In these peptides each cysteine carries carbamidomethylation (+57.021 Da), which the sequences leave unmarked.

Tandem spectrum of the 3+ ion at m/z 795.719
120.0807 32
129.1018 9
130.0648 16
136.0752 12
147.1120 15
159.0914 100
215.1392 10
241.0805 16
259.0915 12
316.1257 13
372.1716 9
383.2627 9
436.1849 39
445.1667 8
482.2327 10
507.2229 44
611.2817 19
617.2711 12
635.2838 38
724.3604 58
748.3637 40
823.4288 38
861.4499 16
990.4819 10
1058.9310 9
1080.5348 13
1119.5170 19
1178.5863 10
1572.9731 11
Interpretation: [-17.0265]-QRVDEIVQEWEELLQACEK
Confidence in the match: very strong, 99%
Chemical formula: C103H161N27O36S
Share of listed intensity explained: 81%
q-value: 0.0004
Neutral mass: 2384.135 Da
Order not fixed by the main ion series: Q1-D4, Q8-E9, C17-E18
Fragment assignments:
mz,ion
129.10,y1-H2O+
147.11,y1+
159.09,W immonium
241.08,internal EE-H2O
259.09,internal EE
316.13,internal EW
436.18,y3+
482.23,b4+
507.22,y4+
611.28,b5+
617.27,y5-H2O+
635.28,y5+
724.36,b6+
748.36,y6+
823.43,b7+
861.45,y7+
990.48,y8+
1080.53,b9+
1119.52,y9+

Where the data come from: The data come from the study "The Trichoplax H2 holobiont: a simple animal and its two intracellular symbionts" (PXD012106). Sample origin: Trichoplax sp. H2. Experimental condition: material: whole animals. The enzyme used for digestion was trypsin. Instrument used: Q Exactive. Fragmentation used: HCD.